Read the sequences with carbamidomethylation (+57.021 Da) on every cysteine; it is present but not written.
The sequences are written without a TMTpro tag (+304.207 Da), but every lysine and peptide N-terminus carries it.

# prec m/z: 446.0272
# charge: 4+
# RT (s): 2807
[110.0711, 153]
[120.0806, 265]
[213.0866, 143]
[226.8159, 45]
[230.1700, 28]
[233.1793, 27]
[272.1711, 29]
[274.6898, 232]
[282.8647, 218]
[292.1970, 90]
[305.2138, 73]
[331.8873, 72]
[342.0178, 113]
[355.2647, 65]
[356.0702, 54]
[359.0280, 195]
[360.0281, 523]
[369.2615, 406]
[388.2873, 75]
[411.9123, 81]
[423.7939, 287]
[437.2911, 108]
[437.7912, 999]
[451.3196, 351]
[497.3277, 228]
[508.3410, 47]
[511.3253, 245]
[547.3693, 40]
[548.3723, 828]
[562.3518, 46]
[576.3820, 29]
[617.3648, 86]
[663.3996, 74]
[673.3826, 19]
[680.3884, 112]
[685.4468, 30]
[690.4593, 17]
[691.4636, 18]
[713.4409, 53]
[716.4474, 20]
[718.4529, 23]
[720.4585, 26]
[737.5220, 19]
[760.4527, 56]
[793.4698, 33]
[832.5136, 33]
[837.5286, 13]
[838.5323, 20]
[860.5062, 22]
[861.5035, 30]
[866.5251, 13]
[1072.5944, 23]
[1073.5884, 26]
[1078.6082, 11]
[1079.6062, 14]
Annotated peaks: y1 +K = 451.3196, y2 +P = 548.3723, y2^2+ = 274.6898, y3 +D = 663.3996, y4 +P = 760.4527, b1 +K = 737.5220, b1^2+ = 369.2615, b2^2+ +H = 437.7912, b2^3+ = 292.1970, b3^2+ +F = 511.3253, b5^2+ +PD = 617.3648, b5^3+ = 411.9123, int PD = 213.0866, imm. H = 110.0711, imm. F = 120.0806, tag ion = 305.2138
Proposed peptide: KHFPDPK - 99%
PTMs: only the fixed ones
Monoisotopic mass: 1780.0817 Da
Precursor error: -1.1 ppm
Protein's organism: Bdellovibrio bacteriovorus
Precursor neutral mass: 1780.080 Da

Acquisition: Sample origin: Bdellovibrio bacteriovorus HD100. Experimental condition: strain: HD100 and K-12 MG1655; material: cell pellet; genotype: wild type; medium: Ca/HEPES buffer. Enzymatic digestion was performed using trypsin. MS/MS acquired on Orbitrap Fusion Lumos.